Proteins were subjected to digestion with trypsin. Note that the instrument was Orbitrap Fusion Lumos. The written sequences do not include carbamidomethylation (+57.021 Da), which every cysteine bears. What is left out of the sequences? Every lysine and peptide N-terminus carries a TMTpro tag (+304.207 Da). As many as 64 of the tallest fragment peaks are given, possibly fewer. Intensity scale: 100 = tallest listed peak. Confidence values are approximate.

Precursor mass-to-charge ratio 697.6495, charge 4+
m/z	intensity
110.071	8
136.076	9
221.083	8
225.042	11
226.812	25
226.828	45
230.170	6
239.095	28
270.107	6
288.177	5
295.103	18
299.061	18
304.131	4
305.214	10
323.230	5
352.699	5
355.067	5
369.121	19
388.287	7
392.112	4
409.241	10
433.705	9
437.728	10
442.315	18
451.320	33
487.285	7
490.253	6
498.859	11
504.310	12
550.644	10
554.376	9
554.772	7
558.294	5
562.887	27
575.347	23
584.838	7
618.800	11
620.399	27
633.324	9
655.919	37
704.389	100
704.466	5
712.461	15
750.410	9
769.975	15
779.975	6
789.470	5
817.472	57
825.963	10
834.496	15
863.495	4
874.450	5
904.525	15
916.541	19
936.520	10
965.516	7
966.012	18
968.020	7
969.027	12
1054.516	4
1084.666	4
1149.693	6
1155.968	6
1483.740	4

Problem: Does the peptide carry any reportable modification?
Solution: Affirmative: oxidation on M9.

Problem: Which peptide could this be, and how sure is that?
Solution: AAGAELVGM(ox)EDLADQIKK
Estimated probability: 99%

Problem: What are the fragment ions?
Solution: internal VGM(ox) at 304.131 | cleaved tag at 305.214 | internal M(ox)ED at 392.112 | y2²⁺ at 442.315 | y1 at 451.320 | y3²⁺ at 498.859 | b3 at 504.310 | y4-NH3²⁺ at 554.376 | y4²⁺ at 562.887 | b4 at 575.347 | y5²⁺ at 620.399 | y6²⁺ at 655.919 | b5 at 704.389 | y7²⁺ at 712.461 | y8²⁺ at 769.975 | b6 at 817.472 | y9²⁺ at 834.496 | y11-CH4SO²⁺ at 904.525 | b7 at 916.541 | y11²⁺ at 936.520